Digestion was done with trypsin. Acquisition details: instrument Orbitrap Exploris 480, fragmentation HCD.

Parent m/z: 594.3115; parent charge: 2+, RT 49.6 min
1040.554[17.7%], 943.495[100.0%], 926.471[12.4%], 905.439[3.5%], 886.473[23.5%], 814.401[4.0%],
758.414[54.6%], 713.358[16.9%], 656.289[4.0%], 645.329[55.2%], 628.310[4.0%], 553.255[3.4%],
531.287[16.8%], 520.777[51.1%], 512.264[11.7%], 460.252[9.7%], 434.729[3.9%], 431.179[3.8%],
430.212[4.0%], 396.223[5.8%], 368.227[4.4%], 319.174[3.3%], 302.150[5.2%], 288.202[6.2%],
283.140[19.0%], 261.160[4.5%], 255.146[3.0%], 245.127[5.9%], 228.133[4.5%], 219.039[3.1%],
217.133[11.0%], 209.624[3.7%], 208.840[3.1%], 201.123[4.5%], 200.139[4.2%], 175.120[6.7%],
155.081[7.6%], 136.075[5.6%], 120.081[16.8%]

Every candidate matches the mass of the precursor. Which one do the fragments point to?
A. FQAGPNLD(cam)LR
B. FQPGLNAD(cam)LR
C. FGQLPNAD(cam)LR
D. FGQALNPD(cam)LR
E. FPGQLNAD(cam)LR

FPGQLNAD(cam)LR, listed as E. The b and y ion matches total 5 for A, 9 for B, 7 for C, 5 for D and 13 for E.

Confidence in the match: very likely, 90%
Peaks accounted for:
* 943.50 = y8
* 645.33 = y5
* 758.41 = y6
* 520.78 = y9^2+
* 886.47 = y7
* 283.14 = int(PGQ)
* 1040.55 = y9
* 120.08 = F immonium
* 531.29 = y4
* 926.47 = y8-NH3
* 512.26 = y9-NH3^2+
* 217.13 = a2
* 460.25 = y3
* 155.08 = int(PG)
* 175.12 = y1
* 288.20 = y2
* 245.13 = b2
* 396.22 = int(PGQL)
* 302.15 = b3
* 228.13 = int(LN)
* 200.14 = int(LN-CO)
* 430.21 = b4
* 628.31 = y5-NH3
* 434.73 = y7-H2O^2+